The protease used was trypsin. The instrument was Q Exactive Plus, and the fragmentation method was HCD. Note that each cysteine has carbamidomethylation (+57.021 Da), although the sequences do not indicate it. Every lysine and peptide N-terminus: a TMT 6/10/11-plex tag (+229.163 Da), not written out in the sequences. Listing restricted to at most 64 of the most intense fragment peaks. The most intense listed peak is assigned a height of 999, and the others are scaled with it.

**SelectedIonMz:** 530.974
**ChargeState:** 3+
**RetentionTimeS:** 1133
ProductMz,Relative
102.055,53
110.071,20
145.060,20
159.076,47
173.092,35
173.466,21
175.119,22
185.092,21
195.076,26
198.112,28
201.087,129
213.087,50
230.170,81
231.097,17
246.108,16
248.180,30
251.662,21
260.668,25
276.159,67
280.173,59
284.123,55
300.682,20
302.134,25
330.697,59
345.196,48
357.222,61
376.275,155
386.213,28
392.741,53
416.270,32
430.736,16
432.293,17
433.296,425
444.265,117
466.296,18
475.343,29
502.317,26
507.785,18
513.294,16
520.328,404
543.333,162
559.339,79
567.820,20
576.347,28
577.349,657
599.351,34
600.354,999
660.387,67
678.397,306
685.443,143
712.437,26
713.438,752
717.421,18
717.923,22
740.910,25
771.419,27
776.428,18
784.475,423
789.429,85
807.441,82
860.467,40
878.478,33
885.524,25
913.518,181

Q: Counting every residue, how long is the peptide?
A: A total of 12 residues.

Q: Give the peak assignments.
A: 102.055 immonium E; 145.060 internal GS; 159.076 internal TG; 173.092 internal AE-28; 201.087 internal AE; 213.087 internal ET-18; 230.170 cleaved tag; 231.097 internal ET; 246.108 internal TGS; 251.662 y3-18^2; 260.668 y3^2; 280.173 y4-18^2; 284.123 internal AET-18; 302.134 internal AET; 330.697 y5-18^2; 345.196 b1; 376.275 y1; 416.270 a2; 430.736 y7-18^2; 433.296 y2; 444.265 b2; 502.317 y3-18; 520.328 y3; 543.333 b3; 559.339 y4-18; 577.349 y4; 600.354 b4; 660.387 y5-18; 678.397 y5; 685.443 a5; 713.438 b5; 784.475 b6; 789.429 y6-18; 807.441 y6; 860.467 y7-18; 878.478 y7; 885.524 a7; 913.518 b7

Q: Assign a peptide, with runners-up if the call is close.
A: DVVGIAETGSGK
Certainty: very high
Next best: none in contention